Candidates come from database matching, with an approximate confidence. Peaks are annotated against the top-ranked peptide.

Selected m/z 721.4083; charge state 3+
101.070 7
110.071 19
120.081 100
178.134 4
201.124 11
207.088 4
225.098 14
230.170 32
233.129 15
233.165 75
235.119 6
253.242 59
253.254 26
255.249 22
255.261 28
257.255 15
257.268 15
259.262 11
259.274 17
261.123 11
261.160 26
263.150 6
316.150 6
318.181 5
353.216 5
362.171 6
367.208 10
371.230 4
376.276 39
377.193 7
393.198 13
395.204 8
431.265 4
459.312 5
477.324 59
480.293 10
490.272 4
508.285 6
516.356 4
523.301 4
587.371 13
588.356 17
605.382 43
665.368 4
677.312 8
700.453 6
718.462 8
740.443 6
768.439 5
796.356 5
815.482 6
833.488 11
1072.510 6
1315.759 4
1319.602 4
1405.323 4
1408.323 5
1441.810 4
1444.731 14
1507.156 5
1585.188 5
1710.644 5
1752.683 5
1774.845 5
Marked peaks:
101.070	imm Q
110.071	imm H
120.081	imm F
201.124	IS internal
207.088	SH-H2O internal
225.098	SH internal
230.170	cleaved tag
233.129	PY-CO internal
233.165	a2
235.119	HP internal
261.123	PY internal
261.160	b2
316.150	TVD internal
362.171	PYT internal
371.230	LGIS internal
376.276	y1
395.204	GISH internal
431.265	b4
459.312	y2-H2O
477.324	y2
587.371	y3-H2O
588.356	y3-NH3
605.382	y3
665.368	b12++
677.312	PYTTVD internal
700.453	y4-H2O
718.462	y4
740.443	a7
768.439	b7
815.482	y5-H2O
833.488	y5
Possible sequences:
  FLLGISHPYTTVDIQTK(+229.16) (confidence 0.99)
PTMs: a TMT 6/10/11-plex tag on K17; Chemical formula: C98[13C]4H161N22[15N]O28; Theoretical neutral mass: 2161.1986 Da; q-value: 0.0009; Measured neutral mass: 2161.203 Da; Order not fixed by the main ion series: F1-L2, L3-G4, I5-H7, P8-V12

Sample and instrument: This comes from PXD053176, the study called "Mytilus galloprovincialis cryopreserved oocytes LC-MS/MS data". The sample was obtained from Mytilus galloprovincialis. Sample details: material: oocytes; multiplexed conditions: seawater control, DMSO 1.5 M, ethylene glycol 1.5 M, each cryoprotectant with flash freezing or monitored slow freezing; fraction: 6. The digest was prepared with trypsin. The experiment used LTQ Orbitrap Elite as its mass spectrometer.